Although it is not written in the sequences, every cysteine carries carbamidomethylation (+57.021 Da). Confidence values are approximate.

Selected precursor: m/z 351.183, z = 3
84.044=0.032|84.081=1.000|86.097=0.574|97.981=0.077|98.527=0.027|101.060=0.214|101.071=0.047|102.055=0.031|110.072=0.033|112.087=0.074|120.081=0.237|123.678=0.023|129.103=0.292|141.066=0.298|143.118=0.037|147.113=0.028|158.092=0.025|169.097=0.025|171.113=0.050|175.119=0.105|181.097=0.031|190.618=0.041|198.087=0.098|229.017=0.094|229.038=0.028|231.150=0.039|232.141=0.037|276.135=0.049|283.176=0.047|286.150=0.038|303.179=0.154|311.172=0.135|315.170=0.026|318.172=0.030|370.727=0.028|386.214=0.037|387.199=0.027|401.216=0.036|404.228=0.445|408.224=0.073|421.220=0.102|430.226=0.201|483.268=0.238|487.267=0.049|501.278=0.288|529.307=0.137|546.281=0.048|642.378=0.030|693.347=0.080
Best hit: KGAFM[+15.9949]PTAGR [high]
Formula: C45H74N14O13S | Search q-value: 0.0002 | Organism: Caenorhabditis elegans | Observed mass: 1050.527 Da | Order taken from the database: K1-F4, P6-T7
Fragment matches: 175.119 [y1], 232.141 [y2], 303.179 [y3], 501.278 [y5], 404.228 [b4], 276.135 [b5^2], 158.092 [y1-17], 286.150 [y3-17], 483.268 [y5-18], 169.097 [b2-17], 120.081 [b3-18^2], 386.214 [b4-18], 387.199 [b4-17], 487.267 [b5-64], 84.081 [imm K-17], 112.087 [imm R-17]

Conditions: The sample was taken from Caenorhabditis elegans. Recorded for this sample: material: whole animals, neuronal proteins labelled by TurboID; genotype: pkc-1(nj3) loss of function; pan-neuronal TurboID; time: young adult; extract: streptavidin-enriched proteins, total peptides. Digest: trypsin. Setup: Q Exactive HF, HCD.